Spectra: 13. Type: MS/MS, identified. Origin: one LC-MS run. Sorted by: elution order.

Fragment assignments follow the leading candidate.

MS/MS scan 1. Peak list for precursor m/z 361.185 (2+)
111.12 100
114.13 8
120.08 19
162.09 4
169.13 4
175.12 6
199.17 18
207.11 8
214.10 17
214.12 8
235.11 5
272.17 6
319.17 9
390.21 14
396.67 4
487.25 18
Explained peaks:
imm(F)	120.08
y1	175.12
a2	207.11
b2	235.11
y3	319.17
y4	390.21
y5	487.25
Matches:
* FSPASGR (very high, 99%)
Calculated mass: 720.3555 Da | Observed mass: 720.355 Da | Residues whose order the peaks leave open: F1-S2, S5-G6

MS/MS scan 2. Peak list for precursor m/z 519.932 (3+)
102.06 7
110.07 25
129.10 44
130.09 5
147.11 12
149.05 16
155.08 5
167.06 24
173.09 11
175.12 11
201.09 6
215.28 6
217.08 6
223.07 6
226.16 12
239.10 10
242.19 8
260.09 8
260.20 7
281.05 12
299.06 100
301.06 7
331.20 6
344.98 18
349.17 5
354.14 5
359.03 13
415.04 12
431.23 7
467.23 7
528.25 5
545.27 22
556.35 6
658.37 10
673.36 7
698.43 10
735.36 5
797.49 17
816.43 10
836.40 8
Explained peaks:
imm(E)	102.06
imm(H)	110.07
y1	175.12
y3	431.23
y4-17	528.25
y4	545.27
y5	658.37
y7	816.43
Matches:
* KHSEIM(+15.99)GTINQQR (high, 90%)
Calculated mass: 1556.7729 Da | Observed mass: 1556.774 Da | Residues whose order the peaks leave open: K1-M6, G7-T8

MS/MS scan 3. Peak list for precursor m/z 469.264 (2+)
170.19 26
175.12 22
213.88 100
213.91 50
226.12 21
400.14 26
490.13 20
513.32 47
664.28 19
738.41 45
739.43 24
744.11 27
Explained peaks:
y1	175.12
y4	513.32
y6	738.41
Matches:
* AQPQPLQR (high, 90%)
Calculated mass: 936.5141 Da | Observed mass: 936.513 Da | Residues whose order the peaks leave open: A1-Q2, P3-Q4, P5-Q7

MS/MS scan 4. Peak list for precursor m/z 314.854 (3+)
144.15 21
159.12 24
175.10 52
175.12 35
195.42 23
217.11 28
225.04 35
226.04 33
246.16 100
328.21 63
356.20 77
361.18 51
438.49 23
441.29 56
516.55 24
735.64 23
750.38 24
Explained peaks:
y1	175.12
y2	246.16
a4	328.21
b4	356.20
y3	361.18
Matches:
* RGAAIIDAR (very high, 99%)
Calculated mass: 941.5407 Da | Observed mass: 941.540 Da | Residues whose order the peaks leave open: R1-A4

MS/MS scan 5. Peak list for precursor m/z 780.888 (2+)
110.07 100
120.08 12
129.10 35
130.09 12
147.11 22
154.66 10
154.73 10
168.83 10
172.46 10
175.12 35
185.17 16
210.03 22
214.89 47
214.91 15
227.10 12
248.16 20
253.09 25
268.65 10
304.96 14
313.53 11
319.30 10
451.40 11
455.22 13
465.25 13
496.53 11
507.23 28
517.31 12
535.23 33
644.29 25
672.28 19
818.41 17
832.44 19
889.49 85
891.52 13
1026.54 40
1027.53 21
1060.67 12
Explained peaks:
imm(H)	110.07
imm(F)	120.08
y1	175.12
a5	507.23
y5	517.31
b5	535.23
a6	644.29
b6	672.28
y9	889.49
y10	1026.54
Matches:
* (-17.03)-QTGQHHGPAFAALSR (high, 90%)
Calculated mass: 1559.7593 Da | Observed mass: 1559.761 Da | Residues whose order the peaks leave open: Q1-H5, G7-F10, A11-S14

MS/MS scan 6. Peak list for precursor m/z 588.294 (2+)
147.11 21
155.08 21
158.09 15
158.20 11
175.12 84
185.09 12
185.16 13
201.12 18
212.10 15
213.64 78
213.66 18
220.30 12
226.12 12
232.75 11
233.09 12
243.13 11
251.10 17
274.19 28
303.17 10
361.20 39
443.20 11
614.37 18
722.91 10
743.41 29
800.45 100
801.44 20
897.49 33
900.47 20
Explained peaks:
y1-17	158.09
y1	175.12
PGG internal	212.10
a2	251.10
y8	743.41
y9	800.45
y10	897.49
Matches:
* YDPGGGGINVAR (high, 90%)
Calculated mass: 1174.5731 Da | Observed mass: 1174.573 Da | Residues whose order the peaks leave open: Y1-D2, G5-A11

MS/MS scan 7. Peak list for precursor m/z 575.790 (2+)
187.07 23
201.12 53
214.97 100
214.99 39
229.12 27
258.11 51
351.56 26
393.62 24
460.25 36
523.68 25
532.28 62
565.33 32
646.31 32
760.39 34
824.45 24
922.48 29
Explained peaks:
a2	201.12
b2	229.12
y6	532.28
y7	646.31
y9	922.48
Matches:
* VEYLNPGGSSK (high, 90%)
Calculated mass: 1149.5666 Da | Observed mass: 1149.565 Da | Residues whose order the peaks leave open: V1-E2, Y3-L4, P6-K11

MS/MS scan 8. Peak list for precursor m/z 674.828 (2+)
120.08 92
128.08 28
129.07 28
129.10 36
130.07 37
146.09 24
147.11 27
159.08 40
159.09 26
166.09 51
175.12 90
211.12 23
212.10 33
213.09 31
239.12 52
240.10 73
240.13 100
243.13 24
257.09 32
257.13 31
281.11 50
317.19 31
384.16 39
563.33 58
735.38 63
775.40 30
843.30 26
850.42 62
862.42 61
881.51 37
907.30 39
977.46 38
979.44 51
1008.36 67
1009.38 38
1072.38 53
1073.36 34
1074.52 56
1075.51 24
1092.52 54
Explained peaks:
imm(F)	120.08
y1	175.12
b2-18	239.12
b2-17	240.10
LE internal	243.13
b2	257.13
y3	317.19
y5	563.33
y7	735.38
y8	850.42
y9	979.44
y10-18	1074.52
y10-17	1075.51
y10	1092.52
Matches:
* QQLEDGDFVAAR (very high, 99%)
Calculated mass: 1347.6419 Da | Observed mass: 1347.641 Da | Residues whose order the peaks leave open: G6-D7, F8-V9

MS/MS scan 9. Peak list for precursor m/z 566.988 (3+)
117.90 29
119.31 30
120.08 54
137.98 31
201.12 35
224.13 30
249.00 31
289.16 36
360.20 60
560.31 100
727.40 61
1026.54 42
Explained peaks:
IS internal	201.12
y3	289.16
y4	360.20
y6	560.31
b7	727.40
b10	1026.54
Matches:
* VRDTLAAVEAISIAGGR (high, 90%)
Calculated mass: 1697.9424 Da | Observed mass: 1697.942 Da | Residues whose order the peaks leave open: V1-A7, V8-A10, S12-I13, G15-R17

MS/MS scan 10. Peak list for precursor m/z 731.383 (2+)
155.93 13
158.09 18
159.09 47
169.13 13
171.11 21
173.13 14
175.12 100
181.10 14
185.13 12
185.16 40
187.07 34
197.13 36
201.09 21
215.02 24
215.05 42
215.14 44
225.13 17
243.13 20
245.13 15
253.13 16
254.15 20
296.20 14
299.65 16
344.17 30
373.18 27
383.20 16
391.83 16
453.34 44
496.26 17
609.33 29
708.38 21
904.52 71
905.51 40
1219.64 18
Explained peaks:
y1-17	158.09
y1	175.12
a2	215.14
b2-18	225.13
b2	243.13
PVV internal	296.20
y4	496.26
y5	609.33
y8	904.52
y11	1219.64
Matches:
* ELGEEPVVLGTYR (high, 90%)
Calculated mass: 1460.7511 Da | Observed mass: 1460.751 Da | Residues whose order the peaks leave open: E1-L2, G3-E5, P6-V8, G10-Y12

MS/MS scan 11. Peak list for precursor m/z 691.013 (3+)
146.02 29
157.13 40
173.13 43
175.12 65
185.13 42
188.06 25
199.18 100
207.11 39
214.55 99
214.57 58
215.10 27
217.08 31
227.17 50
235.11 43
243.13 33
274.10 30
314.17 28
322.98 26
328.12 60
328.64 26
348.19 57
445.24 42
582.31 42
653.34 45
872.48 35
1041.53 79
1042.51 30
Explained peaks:
y1	175.12
a2	199.18
b2	227.17
AIE internal	314.17
PDD internal	328.12
LYA internal	348.19
y5	445.24
y6	582.31
y7	653.34
y11	1041.53
Matches:
* LLYAIEPDDPGYAAHGAAAR (high, 90%)
Calculated mass: 2070.0171 Da | Observed mass: 2070.017 Da | Residues whose order the peaks leave open: Y3-D9, P10-A13, G16-A19

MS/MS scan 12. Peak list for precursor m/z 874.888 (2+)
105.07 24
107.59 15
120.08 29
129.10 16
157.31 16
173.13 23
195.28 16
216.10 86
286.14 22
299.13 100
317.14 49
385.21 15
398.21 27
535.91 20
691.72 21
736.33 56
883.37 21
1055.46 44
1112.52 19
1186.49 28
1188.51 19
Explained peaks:
imm(F)	120.08
y1-18	129.10
b2	216.10
b3-18	299.13
b3	317.14
b4-18	398.21
y6	736.33
y9	1055.46
y10	1186.49
Matches:
* SQTVFMGDFPMMTEK (high, 90%)
Calculated mass: 1747.7620 Da | Observed mass: 1747.761 Da | Residues whose order the peaks leave open: S1-Q2, V4-F5, G7-F9, P10-K15

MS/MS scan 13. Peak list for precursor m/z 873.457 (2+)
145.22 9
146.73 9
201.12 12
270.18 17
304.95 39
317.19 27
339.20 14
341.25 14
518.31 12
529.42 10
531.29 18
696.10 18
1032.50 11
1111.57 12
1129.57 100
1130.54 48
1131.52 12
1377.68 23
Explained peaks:
VT internal	201.12
b3	270.18
y3	317.19
y5	531.29
y10	1032.50
y11	1129.57
y13	1377.68
Matches:
* IGVVTFPGTLDDVDAAR (high, 90%)
Calculated mass: 1744.8996 Da | Observed mass: 1744.899 Da | Residues whose order the peaks leave open: I1-V3, T5-F6, G8-D12, V13-D14, A15-R17

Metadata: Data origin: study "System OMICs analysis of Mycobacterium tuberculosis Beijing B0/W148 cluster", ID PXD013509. The sample was prepared from Mycobacterium tuberculosis. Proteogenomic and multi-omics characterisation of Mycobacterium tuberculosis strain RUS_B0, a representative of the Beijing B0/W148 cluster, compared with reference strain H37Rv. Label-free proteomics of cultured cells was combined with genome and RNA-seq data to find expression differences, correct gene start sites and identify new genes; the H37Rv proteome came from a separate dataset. Conditions of this sample: material: cells; medium: Middlebrook 7H9 with OADC; extract: whole-cell lysate, in-gel trypsin digest. The protease used was trypsin. Spectra from Q Exactive.